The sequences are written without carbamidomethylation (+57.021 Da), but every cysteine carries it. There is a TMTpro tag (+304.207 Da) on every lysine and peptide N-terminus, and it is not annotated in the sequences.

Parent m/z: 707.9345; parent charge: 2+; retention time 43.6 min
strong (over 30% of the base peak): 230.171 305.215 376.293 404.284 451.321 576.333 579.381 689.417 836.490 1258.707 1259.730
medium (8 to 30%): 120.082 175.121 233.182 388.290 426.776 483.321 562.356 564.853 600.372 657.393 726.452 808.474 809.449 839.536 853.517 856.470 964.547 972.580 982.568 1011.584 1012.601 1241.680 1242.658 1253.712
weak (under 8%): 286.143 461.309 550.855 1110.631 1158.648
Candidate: VGDLFQK
How sure: 99%
Alternatives: n/a
Elemental formula: C53[13C]14H109N11[15N]4O17; Calculated monoisotopic mass: 1413.8477 Da; Intensity explained: 53%; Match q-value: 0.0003; From protein: Breakpoint cluster region protein (Bcr, Q6PAJ1); Protein's organism: Mus musculus; Measured neutral mass: 1413.854 Da; Order taken from the database: none
Peak labels: y1 at 451.32 | y2 at 579.38 | y3 at 726.45 | y4 at 839.54 | y6 at 1011.58 | b1 at 404.28 | b2 at 461.31 | b3 at 576.33 | b4 at 689.42 | b5 at 836.49 | b6 at 964.55 | y2-NH3 at 562.36 | a1 at 376.29 | int(GDL) at 286.14 | imm(F) at 120.08 | whole tag at 305.22

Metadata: Sample: Mus musculus. Conditions of this sample: material: medial prefrontal cortex. Proteolytic enzyme: trypsin. The spectra were recorded on Orbitrap Fusion Lumos.